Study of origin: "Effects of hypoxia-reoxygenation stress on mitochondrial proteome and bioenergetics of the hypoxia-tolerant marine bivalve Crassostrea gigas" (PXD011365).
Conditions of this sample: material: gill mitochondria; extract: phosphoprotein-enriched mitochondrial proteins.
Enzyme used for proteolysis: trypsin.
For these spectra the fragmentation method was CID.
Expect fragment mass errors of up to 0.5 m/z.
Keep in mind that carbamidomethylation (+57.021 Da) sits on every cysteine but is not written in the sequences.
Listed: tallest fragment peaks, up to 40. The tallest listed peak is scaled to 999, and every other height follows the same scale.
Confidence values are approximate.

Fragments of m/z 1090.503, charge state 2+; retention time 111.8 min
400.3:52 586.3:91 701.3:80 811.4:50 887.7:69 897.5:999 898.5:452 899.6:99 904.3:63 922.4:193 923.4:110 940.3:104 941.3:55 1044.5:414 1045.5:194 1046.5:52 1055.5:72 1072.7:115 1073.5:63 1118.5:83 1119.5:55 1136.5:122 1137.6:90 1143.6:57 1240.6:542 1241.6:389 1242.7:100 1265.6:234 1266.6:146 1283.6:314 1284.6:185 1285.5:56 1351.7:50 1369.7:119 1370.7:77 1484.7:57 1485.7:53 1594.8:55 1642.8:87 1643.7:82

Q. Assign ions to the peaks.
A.
- 400.3: y4
- 586.3: y6
- 701.3: y7
- 897.5: y9
- 1044.5: y10
- 1143.6: y11
- 1240.6: y12
- 1369.7: y13
- 1484.7: y14
- 1642.8: y16
- 887.7: y17 2+
- 811.4: b8
- 940.3: b9
- 1136.5: b11
- 1283.6: b12
- 1594.8: b15
- 1351.7: y13-H2O
- 922.4: b9-H2O
- 1118.5: b11-H2O
- 1265.6: b12-H2O
- 898.5: y9 13C
- 923.4: b9-H2O 13C
- 941.3: b9 13C
- 1045.5: y10 13C
- 1137.6: b11 13C
- 1241.6: y12 13C
- 1266.6: b12-H2O 13C
- 1284.6: b12 13C
- 1370.7: y13 13C
- 1485.7: y14 13C
- 1643.7: y16 13C

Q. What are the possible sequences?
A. GTFTMGTDEPVFPVDGEGPAR, 0.99

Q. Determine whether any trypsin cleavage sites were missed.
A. Count: 0.

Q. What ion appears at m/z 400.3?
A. The signal at m/z 400.3 corresponds to y4, namely the last 4 residues (GPAR), charge 1+.